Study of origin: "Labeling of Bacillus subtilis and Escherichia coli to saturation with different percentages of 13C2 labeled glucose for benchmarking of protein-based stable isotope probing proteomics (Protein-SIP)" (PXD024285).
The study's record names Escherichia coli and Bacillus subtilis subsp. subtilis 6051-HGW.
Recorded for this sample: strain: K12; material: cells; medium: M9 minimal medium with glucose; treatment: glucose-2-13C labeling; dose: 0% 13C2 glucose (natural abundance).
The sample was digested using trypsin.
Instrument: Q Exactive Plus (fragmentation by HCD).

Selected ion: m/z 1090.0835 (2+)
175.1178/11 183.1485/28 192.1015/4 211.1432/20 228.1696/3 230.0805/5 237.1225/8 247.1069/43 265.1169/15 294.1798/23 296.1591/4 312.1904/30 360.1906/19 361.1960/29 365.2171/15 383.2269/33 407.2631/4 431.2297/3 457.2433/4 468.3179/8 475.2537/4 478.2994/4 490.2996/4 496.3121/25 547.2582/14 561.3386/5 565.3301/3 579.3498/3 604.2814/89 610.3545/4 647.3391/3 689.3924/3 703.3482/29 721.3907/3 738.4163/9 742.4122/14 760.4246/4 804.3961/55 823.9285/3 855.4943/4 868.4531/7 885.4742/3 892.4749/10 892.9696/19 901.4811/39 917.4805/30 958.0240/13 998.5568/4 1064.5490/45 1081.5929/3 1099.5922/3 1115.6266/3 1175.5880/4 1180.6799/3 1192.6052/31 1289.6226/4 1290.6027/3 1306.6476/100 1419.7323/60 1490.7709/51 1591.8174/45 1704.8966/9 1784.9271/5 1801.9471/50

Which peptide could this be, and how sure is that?
YTLPLTAINQFLTVGGEWR (99%)

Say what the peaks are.
y(1) 175.1178
y(2) 361.1960
y(4) 547.2582
y(5) 604.2814
y(6) 703.3482
y(7) 804.3961
y(8) 917.4805
y(9) 1064.5490
y(10) 1192.6052
y(11) 1306.6476
y(12) 1419.7323
y(13) 1490.7709
y(14) 1591.8174
y(15) 1704.8966
y(16) 1801.9471
y(16)^2 901.4811
y(17)^2 958.0240
b(2) 265.1169
b(4) 475.2537
b(7) 760.4246
y(10)-17 1175.5880
y(11)-17 1289.6226
y(16)-17 1784.9271
y(16)-18^2 892.4749
y(16)-17^2 892.9696
b(2)-18 247.1069
b(3)-18 360.1906
b(4)-18 457.2433
b(7)-18 742.4122
b(8)-18 855.4943
a(2) 237.1225
internal LP-28 183.1485
internal LP 211.1432
internal TLP-18 294.1798
internal TLP 312.1904
internal PLTA 383.2269
internal PLTAI 496.3121
internal PLTAIN 610.3545

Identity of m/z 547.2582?
m/z 547.2582 is y(4): the last 4 residues (GEWR), charge 1+.

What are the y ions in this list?
y1, y2, y4, y5, y6, y7, y8, y9, y10, y11, y12, y13, y14, y15, y16 and y17.

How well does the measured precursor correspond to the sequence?
m/z calculated: 1090.0809. Resulting error: +2.3 ppm.

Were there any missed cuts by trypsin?
Zero missed sites.